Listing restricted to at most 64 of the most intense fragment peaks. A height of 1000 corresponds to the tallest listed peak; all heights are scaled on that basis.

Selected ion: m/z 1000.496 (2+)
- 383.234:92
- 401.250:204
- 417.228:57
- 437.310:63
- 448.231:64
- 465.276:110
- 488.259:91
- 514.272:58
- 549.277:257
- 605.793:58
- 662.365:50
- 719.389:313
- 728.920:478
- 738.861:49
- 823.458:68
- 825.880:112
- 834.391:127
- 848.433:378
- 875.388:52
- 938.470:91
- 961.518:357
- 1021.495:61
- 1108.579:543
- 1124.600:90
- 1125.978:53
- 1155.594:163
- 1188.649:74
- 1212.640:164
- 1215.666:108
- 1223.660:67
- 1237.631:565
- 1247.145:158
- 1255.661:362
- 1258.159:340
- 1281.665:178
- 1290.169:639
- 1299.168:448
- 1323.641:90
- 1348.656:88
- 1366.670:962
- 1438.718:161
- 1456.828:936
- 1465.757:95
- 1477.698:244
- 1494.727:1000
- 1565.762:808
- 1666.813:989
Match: GYITAQEEFLEGITWSR [very strong]
PTMs: none
Elemental formula: C91H134N22O29
Matched intensity: 54%
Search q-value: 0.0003
Neutral mass: 1998.977 Da
Annotated peaks:
448.231 → y3
488.259 → b5-H2O
549.277 → y4
662.365 → y5
719.389 → y6
738.861 → y12-H2O²⁺
848.433 → y7
875.388 → b8-NH3
961.518 → y8
1108.579 → y9
1237.631 → y10
1348.656 → y11-H2O
1366.670 → y11
1477.698 → y12-NH3
1494.727 → y12
1565.762 → y13
1666.813 → y14

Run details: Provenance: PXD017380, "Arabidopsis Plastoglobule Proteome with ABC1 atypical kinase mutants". The sample derives from Arabidopsis thaliana. Conditions of this sample: strain: Col-0; time: 2.5 weeks growth; medium: soil, 16 hour photoperiod. Protease: trypsin. Instrument = Q Exactive.